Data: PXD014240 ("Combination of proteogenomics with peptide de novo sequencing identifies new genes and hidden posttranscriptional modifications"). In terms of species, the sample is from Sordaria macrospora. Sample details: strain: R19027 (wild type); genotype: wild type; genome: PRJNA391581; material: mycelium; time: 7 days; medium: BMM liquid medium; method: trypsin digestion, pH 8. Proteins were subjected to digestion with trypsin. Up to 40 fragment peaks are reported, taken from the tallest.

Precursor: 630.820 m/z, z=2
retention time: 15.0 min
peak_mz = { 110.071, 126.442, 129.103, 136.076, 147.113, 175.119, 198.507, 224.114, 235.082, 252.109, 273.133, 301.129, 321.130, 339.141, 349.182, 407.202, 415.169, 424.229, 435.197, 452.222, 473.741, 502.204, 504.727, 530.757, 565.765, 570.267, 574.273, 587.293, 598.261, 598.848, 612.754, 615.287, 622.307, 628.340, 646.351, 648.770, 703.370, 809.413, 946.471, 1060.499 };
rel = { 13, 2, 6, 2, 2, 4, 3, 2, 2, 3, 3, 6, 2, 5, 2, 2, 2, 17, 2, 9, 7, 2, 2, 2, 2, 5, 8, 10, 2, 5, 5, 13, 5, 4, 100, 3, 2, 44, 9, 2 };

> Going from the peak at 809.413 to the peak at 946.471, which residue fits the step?
Here the gap is 137.058, a match for histidine (H) with its residue mass of 137.059.

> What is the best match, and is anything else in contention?
ISNHYPSLSSR (0.99)

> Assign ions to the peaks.
110.071 imm H, 136.076 imm Y, 175.119 y1, 224.114 internal NH-CO, 252.109 internal NH, 273.133 internal HY-CO, 301.129 internal HY, 321.130 internal SNH-H2O, 339.141 internal SNH, 349.182 y3, 415.169 internal NHY, 424.229 a4, 435.197 b4-NH3, 452.222 b4, 473.741 y8(2+), 502.204 internal SNHY, 530.757 y9(2+), 565.765 y10-NH3(2+), 574.273 y10(2+), 587.293 a5, 598.261 b5-NH3, 615.287 b5, 622.307 p-NH3(2+), 628.340 y6-H2O, 646.351 y6, 809.413 y7, 946.471 y8

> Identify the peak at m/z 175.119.
The ion y1 accounts for m/z 175.119: the last residue (R), charge 1+.